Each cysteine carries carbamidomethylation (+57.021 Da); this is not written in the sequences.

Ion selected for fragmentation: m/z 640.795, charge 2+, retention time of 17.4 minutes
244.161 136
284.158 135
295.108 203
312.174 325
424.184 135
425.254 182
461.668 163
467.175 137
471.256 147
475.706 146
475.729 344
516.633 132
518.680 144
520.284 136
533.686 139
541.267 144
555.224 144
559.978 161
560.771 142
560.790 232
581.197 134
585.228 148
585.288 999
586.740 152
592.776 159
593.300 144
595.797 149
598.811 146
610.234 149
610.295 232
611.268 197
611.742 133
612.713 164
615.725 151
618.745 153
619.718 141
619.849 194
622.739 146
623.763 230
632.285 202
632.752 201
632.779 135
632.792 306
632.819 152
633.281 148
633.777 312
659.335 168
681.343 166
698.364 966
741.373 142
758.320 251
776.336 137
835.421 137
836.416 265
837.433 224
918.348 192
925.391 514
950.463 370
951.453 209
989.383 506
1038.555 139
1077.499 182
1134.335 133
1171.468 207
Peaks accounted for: 312.174 -> y2, 425.254 -> y3, 475.729 -> y7^2+, 560.790 -> y9^2+, 585.288 -> y4, 632.285 -> prec-NH3^2+, 632.792 -> prec-NH3^2+ M+1, 681.343 -> y5-NH3, 698.364 -> y5, 835.421 -> y6, 950.463 -> y7
Match: CGIDHICIHR [99%]
Modified residues: only the fixed ones | Explained intensity: 31% | Bonds covered: 7 of 9 | Neutral mass: 1279.575 Da | Peptide ends: one end was not made by the enzyme

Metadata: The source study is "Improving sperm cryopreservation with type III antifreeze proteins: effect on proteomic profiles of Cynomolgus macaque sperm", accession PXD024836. Conditions of this sample: organism: Macaca fascicularis; material: sperm. Protein cleavage by trypsin. Instrument = timsTOF Pro.